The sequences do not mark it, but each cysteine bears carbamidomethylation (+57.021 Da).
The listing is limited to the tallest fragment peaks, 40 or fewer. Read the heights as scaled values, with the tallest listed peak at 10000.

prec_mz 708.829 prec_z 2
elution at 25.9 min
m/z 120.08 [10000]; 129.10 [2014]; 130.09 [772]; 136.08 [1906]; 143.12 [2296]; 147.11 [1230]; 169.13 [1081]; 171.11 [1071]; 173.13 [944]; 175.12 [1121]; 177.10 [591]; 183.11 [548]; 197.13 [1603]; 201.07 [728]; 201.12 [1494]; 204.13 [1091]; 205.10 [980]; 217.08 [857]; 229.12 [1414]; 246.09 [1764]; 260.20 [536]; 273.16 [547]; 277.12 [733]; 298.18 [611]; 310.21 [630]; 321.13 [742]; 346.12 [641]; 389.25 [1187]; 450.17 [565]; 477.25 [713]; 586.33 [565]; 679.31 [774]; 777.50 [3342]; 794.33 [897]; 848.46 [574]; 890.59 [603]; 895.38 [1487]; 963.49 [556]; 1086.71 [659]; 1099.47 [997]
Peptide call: GIFGFTDSDCIGK
ID confidence: 0.99
Molecular formula: C62H93N15O21S
Theoretical neutral mass: 1415.6391 Da
Matched intensity: 51%
Species: Homo sapiens
Marked peaks:
120.08 imm F
143.12 a2
129.10 y1-H2O
895.38 y8
147.11 y1
204.13 y2
171.11 b2
1099.47 y10
205.10 internal FG
794.33 y7
217.08 internal TD
679.31 y6
130.09 y1-NH3
477.25 y4
177.10 internal FG-CO

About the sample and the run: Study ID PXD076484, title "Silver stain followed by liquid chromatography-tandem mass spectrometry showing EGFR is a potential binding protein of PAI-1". The sample originates from Homo sapiens. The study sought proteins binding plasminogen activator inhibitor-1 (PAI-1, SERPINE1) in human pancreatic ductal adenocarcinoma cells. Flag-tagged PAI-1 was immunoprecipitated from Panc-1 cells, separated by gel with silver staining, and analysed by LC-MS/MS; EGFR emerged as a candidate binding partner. Recorded for this sample: strain: Panc-1; material: pancreatic ductal adenocarcinoma cells; treatment: pull-down with bait Flag-PAI-1; extract: anti-Flag immunoprecipitate. Enzyme: trypsin. Spectra were recorded on Q Exactive Plus using HCD fragmentation.